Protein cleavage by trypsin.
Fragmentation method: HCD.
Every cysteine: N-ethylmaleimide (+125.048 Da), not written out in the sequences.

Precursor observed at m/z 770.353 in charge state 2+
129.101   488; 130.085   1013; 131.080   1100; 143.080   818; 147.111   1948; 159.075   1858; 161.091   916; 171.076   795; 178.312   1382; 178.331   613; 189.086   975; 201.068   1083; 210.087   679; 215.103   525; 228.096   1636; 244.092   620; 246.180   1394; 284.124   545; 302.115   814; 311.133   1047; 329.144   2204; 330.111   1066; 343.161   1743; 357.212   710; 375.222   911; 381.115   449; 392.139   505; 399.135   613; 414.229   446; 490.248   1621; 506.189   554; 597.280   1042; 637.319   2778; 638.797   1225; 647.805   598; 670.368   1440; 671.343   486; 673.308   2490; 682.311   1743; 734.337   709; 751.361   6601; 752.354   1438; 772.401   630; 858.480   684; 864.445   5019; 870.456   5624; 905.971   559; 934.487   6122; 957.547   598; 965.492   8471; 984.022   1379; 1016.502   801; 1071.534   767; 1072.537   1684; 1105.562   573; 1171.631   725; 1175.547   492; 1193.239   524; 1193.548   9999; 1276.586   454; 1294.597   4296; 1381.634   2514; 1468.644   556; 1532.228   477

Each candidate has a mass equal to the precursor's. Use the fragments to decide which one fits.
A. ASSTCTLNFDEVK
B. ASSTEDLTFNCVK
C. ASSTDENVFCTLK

Answer A: ASSTCTLNFDEVK. The b and y ion matches total 15 for A, 9 for B and 8 for C.

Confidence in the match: 0.99
Ions assigned: {"y9": 1193.548, "y8": 965.492, "y6": 751.361, "y7": 864.445, "y10": 1294.597, "y5": 637.319, "y11": 1381.634, "b4-H2O": 329.144, "y1": 147.111, "b2": 159.075, "y11-H2O²⁺": 682.311, "b3-H2O": 228.096, "y4": 490.248, "y2": 246.180, "y10-H2O²⁺": 638.797, "a2": 131.080, "TC internal": 330.111, "y9²⁺": 597.280, "y1-NH3": 130.085, "ST internal": 189.086, "ST-CO internal": 161.091, "y3": 375.222, "TC-CO internal": 302.115, "ST-H2O internal": 171.076, "y3-H2O": 357.212, "y6-NH3": 734.337, "y10²⁺": 647.805, "y12": 1468.644, "NFDE internal": 506.189, "y9-H2O": 1175.547, "y1-H2O": 129.101, "y10-H2O": 1276.586}